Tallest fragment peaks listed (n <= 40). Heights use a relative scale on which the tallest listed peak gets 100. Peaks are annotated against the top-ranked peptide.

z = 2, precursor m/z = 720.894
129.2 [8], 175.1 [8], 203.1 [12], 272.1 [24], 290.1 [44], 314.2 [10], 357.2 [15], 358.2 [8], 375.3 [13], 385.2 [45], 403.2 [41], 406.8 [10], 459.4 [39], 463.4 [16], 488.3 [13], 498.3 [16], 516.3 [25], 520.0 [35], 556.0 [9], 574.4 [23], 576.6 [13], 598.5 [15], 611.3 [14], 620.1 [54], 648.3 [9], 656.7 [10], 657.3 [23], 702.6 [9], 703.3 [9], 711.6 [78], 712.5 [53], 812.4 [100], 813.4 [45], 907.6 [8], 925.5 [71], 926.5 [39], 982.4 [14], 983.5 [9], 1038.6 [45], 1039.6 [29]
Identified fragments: 459.4 -> y(4), 574.4 -> y(5) +D, 711.6 -> y(6) +H, 812.4 -> y(7) +T, 406.8 -> y(7)^2+, 925.5 -> y(8) +L, 463.4 -> y(8)^2+, 1038.6 -> y(9) +L, 520.0 -> y(9)^2+, 576.6 -> y(10)^2+ +I, 620.1 -> y(11)^2+ +S, 203.1 -> b(2) +SD, 290.1 -> b(3) +S, 403.2 -> b(4) +I, 516.3 -> b(5) +L, 982.4 -> b(9), 598.5 -> b(11)^2+ +GR, 129.2 -> y(1)-18, 907.6 -> y(8)-18, 272.1 -> b(3)-18, 385.2 -> b(4)-18, 498.3 -> b(5)-18, 175.1 -> a(2), 375.3 -> a(4), 488.3 -> a(5), 813.4 -> y(7) M+1, 926.5 -> y(8) M+1, 983.5 -> b(9) M+1
Candidate peptides: {"SDSILLTHDGRVK": "99%"}
PTMs: none
Cleavages seen: 9 of 12
Neutral mass: 1439.773 Da
Stretches of unproven order: S1-D2, G10-R11, V12-K13

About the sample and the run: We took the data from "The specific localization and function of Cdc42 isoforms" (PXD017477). Sample: Homo sapiens. Sample details: strain: HEK; material: cell lysate; extract: GFP-Trap immunoprecipitation, on-bead trypsin/LysC digest; time: 2 days after transfection. The proteins had been digested by trypsin. MS instrument: Orbitrap Fusion | fragmentation: HCD. Low-resolution MS/MS; allow 0.5 m/z on fragment masses.